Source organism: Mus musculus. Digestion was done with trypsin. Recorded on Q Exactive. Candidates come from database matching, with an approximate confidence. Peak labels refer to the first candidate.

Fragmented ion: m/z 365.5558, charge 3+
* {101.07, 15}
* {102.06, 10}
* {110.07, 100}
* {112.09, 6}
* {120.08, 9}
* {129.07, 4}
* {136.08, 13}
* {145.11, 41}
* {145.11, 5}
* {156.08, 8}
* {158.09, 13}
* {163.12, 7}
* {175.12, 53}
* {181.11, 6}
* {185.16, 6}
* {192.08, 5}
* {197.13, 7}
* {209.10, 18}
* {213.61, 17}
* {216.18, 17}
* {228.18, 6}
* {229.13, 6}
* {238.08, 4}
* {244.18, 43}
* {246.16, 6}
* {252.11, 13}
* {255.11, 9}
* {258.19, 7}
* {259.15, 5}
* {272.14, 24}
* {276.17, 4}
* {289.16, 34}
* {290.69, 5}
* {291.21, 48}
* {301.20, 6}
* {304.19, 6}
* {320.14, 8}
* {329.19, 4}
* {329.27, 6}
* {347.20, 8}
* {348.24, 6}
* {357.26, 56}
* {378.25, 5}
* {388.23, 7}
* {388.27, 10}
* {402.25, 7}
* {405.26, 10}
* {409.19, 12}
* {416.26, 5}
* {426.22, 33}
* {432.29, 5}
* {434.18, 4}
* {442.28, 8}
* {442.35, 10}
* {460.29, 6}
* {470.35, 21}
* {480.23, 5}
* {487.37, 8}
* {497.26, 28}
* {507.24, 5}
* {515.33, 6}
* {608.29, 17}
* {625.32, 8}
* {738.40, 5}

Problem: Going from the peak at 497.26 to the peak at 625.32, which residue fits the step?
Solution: For a gap of 128.06, the match is glutamine (Q), with residue mass 128.06.

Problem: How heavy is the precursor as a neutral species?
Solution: Subtract 1.00728 from the m/z and multiply the result by 3: 1093.646 Da.

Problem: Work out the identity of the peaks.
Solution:
175.12,y(1) +R
289.16,y(2) +N
426.22,y(3) +H
213.61,y(3)^2
497.26,y(4) +A
625.32,y(5) +Q
738.40,y(6) +L
244.18,b(1) +[+144.1021]-V
357.26,b(2) +L
470.35,b(3) +L
158.09,y(1)-NH3
272.14,y(2)-NH3
409.19,y(3)-NH3
480.23,y(4)-NH3
608.29,y(5)-NH3
216.18,a(1)
329.27,a(2)
442.35,a(3)
181.11,internal AH-CO
209.10,internal AH
252.11,internal HN
101.07,Q immonium
110.07,H immonium
112.09,R-NH3 immonium
145.11,tag ion

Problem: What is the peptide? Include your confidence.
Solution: [+144.1021]-VLLQAHNR (prob. 0.99)

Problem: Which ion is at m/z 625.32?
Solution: m/z 625.32: y(5), the last 5 residues (QAHNR), charge 1+.